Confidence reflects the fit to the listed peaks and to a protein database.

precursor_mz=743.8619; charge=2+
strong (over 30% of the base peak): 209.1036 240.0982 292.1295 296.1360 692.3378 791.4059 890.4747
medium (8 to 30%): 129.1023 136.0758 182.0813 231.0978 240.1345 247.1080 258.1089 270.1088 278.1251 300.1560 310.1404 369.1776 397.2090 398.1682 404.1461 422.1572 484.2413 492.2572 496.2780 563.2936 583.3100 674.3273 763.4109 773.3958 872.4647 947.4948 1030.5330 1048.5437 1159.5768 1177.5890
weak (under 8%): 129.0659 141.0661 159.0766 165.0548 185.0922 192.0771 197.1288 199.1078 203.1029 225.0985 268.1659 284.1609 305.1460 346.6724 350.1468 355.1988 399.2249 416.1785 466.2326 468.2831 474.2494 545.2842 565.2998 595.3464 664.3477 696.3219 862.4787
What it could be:
#1 AHSPVAEVVGTEQY [firm, 99%]
Modifications: none; Elemental formula: C65H99N17O23; Explained intensity: 81%; Species: Caenorhabditis elegans; Peptide ends: one end was not made by the enzyme; Order not shown by the fragments: A1-H2, P4-V5
Assigned peaks: 182.0813: y1 | 310.1404: y2 | 696.3219: y6 | 209.1036: b2 | 296.1360: b3 | 492.2572: b5 | 563.2936: b6 | 692.3378: b7 | 346.6724: b7++ | 791.4059: b8 | 890.4747: b9 | 947.4948: b10 | 474.2494: b10++ | 1048.5437: b11 | 1177.5890: b12 | 292.1295: y2-H2O | 422.1572: y3-NH3 | 278.1251: b3-H2O | 545.2842: b6-H2O | 674.3273: b7-H2O | 773.3958: b8-H2O | 872.4647: b9-H2O | 1030.5330: b11-H2O | 1159.5768: b12-H2O | 763.4109: a8 | 862.4787: a9 | 141.0661: internal GT-H2O | 159.0766: internal GT | 185.0922: internal SP | 197.1288: internal PV | 203.1029: internal TE-CO | 225.0985: internal HS | 231.0978: internal TE | 240.0982: internal EQ-H2O | 258.1089: internal EQ | 268.1659: internal PVA | 284.1609: internal SPV | 300.1560: internal VAE | 355.1988: internal SPVA | 397.2090: internal PVAE | 399.2249: internal VAEV | 416.1785: internal GTEQ | 496.2780: internal PVAEV | 595.3464: internal PVAEVV | 136.0758: imm(Y)

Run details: Organism: Caenorhabditis elegans. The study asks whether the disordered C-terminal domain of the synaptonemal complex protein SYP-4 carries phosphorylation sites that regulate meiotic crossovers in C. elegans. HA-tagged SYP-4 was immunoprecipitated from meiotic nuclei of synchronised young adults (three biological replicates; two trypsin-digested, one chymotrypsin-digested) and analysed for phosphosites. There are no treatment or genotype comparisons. Conditions of this sample: strain: syp-4::ha(ie29); gfp::cosa-1(meIs8); genotype: HA-tagged SYP-4, GFP-tagged COSA-1; material: meiotic nuclei from germline; time: young adult (48 hours after L1); medium: peptone-enriched nematode growth medium with E. coli OP50; treatment: bait: anti-HA antibody (SYP-4::HA); extract: anti-HA immunoprecipitation, in-gel digestion. The proteins had been digested by chymotrypsin.